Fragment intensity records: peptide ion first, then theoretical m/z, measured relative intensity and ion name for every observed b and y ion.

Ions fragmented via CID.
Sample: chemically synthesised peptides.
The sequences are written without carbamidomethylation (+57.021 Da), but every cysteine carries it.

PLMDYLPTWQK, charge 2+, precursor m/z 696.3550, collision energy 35
```
	211.14, 10 [b(2)]
	275.17, 1 [y(2)]
	342.18, 7 [b(3)]
	457.21, 34 [b(4)]
	461.25, 5 [y(3)]
	562.30, 3 [y(4)]
	591.29, 3 [y(9) 2+]
	620.27, 18 [b(5)]
	659.35, 100 [y(5)]
	733.36, 40 [b(6)]
	772.44, 32 [y(6)]
	830.41, 2 [b(7)]
	931.46, 3 [b(8)]
	935.50, 33 [y(7)]
	1050.53, 40 [y(8)]
	1117.54, 4 [b(9)]
	1181.57, 61 [y(9)]
	1245.60, 5 [b(10)]
	1294.65, 4 [y(10)]
```

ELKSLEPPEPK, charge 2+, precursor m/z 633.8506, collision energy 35
```
	244.17, 14 [y(2)]
	458.26, 10 [b(4)]
	512.79, 33 [y(9) 2+]
	567.31, 100 [y(5)]
	569.33, 38 [y(10) 2+]
	571.34, 10 [b(5)]
	696.36, 14 [y(6)]
	700.39, 33 [b(6)]
	809.44, 14 [y(7)]
	896.47, 43 [y(8)]
	1023.54, 19 [b(9)]
	1024.57, 14 [y(9)]
```

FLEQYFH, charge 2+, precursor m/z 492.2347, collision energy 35
```
	156.08, 1 [y(1)]
	261.16, 26 [b(2)]
	303.15, 5 [y(2)]
	362.16, 2 [y(5) 2+]
	390.20, 6 [b(3)]
	418.70, 5 [y(6) 2+]
	466.21, 11 [y(3)]
	518.26, 2 [b(4)]
	594.27, 15 [y(4)]
	681.32, 2 [b(5)]
	723.31, 100 [y(5)]
	828.39, 2 [b(6)]
	836.39, 7 [y(6)]
```

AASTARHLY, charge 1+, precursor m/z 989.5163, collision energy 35
```
	295.17, 1 [y(2)]
	331.16, 2 [b(4)]
	402.20, 4 [b(5)]
	432.22, 15 [y(3)]
	558.30, 96 [b(6)]
	588.33, 7 [y(4)]
	659.36, 13 [y(5)]
	695.36, 33 [b(7)]
	760.41, 8 [y(6)]
	808.44, 100 [b(8)]
	847.44, 12 [y(7)]
	918.48, 4 [y(8)]
```

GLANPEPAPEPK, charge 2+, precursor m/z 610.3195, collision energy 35
```
	242.15, 5 [b(3)]
	244.17, 9 [y(2)]
	356.19, 20 [b(4)]
	432.73, 29 [y(8) 2+]
	453.25, 1 [b(5)]
	470.26, 15 [y(4)]
	489.75, 25 [y(9) 2+]
	525.27, 11 [y(10) 2+]
	582.29, 11 [b(6)]
	638.35, 28 [y(6)]
	750.38, 8 [b(8)]
	767.39, 4 [y(7)]
	864.45, 100 [y(8)]
	976.47, 10 [b(10)]
	978.49, 10 [y(9)]
	1049.53, 4 [y(10)]
```

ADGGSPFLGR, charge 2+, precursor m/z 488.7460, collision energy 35
```
	175.12, 8 [y(1)]
	187.07, 3 [b(2)]
	232.14, 10 [y(2)]
	244.09, 5 [b(3)]
	295.18, 5 [y(5) 2+]
	301.11, 4 [b(4)]
	338.69, 3 [y(6) 2+]
	345.22, 8 [y(3)]
	367.20, 2 [y(7) 2+]
	388.15, 17 [b(5)]
	395.71, 6 [y(8) 2+]
	453.23, 34 [y(9) 2+]
	589.35, 100 [y(5)]
	632.27, 8 [b(7)]
	676.38, 18 [y(6)]
	733.40, 11 [y(7)]
	745.35, 3 [b(8)]
	790.42, 7 [y(8)]
	802.37, 3 [b(9)]
```

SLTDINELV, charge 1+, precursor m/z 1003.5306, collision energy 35
```
	417.20, 3 [b(4)]
	474.26, 5 [y(4)]
	530.28, 11 [b(5)]
	587.34, 2 [y(5)]
	644.33, 8 [b(6)]
	702.37, 3 [y(6)]
	773.37, 64 [b(7)]
	803.41, 8 [y(7)]
	886.45, 100 [b(8)]
```

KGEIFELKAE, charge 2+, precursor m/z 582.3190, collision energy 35
```
	186.12, 2 [b(2)]
	219.10, 16 [y(2)]
	295.16, 2 [y(5) 2+]
	315.17, 5 [b(3)]
	347.19, 16 [y(3)]
	409.23, 2 [b(7) 2+]
	425.24, 3 [y(7) 2+]
	428.25, 15 [b(4)]
	460.28, 31 [y(4)]
	473.27, 10 [b(8) 2+]
	489.76, 8 [y(8) 2+]
	508.79, 100 [b(9) 2+]
	518.27, 14 [y(9) 2+]
	575.32, 8 [b(5)]
	589.32, 8 [y(5)]
	704.36, 37 [b(6)]
	736.39, 27 [y(6)]
	817.45, 79 [b(7)]
	849.47, 10 [y(7)]
	945.54, 62 [b(8)]
	978.51, 8 [y(8)]
	1016.58, 10 [b(9)]
	1035.54, 31 [y(9)]
```

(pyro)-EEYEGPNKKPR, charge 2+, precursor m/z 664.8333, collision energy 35
```
	241.08, 1 [b(2)]
	272.17, 41 [y(2)]
	321.71, 2 [y(5) 2+]
	370.23, 8 [y(6) 2+]
	398.74, 100 [y(7) 2+]
	400.27, 48 [y(3)]
	404.15, 9 [b(3)]
	463.26, 10 [y(8) 2+]
	528.36, 22 [y(4)]
	529.25, 5 [b(9) 2+]
	533.19, 3 [b(4)]
	544.80, 49 [y(9) 2+]
	590.21, 2 [b(5)]
	609.32, 1 [y(10) 2+]
	642.40, 12 [y(5)]
	739.46, 29 [y(6)]
	796.48, 53 [y(7)]
	925.52, 8 [y(8)]
	1057.49, 26 [b(9)]
	1154.55, 2 [b(10)]
```

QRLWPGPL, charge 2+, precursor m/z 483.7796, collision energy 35
```
	229.15, 21 [y(2)]
	285.17, 3 [b(2)]
	286.18, 3 [y(3)]
	369.71, 7 [b(6) 2+]
	383.23, 100 [y(4)]
	398.25, 4 [b(3)]
	418.23, 13 [b(7) 2+]
	419.75, 1 [y(7) 2+]
	569.31, 4 [y(5)]
	584.33, 92 [b(4)]
	681.38, 2 [b(5)]
	682.39, 2 [y(6)]
	738.40, 18 [b(6)]
	835.46, 1 [b(7)]
```

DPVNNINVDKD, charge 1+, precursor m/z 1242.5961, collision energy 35
```
	540.24, 1 [b(5)]
	590.28, 5 [y(5)]
	653.33, 6 [b(6)]
	703.36, 2 [y(6)]
	767.37, 3 [b(7)]
	817.41, 3 [y(7)]
	866.44, 19 [b(8)]
	931.45, 9 [y(8)]
	981.46, 9 [b(9)]
	1030.52, 5 [y(9)]
	1109.56, 5 [b(10)]
	1127.57, 100 [y(10)]
```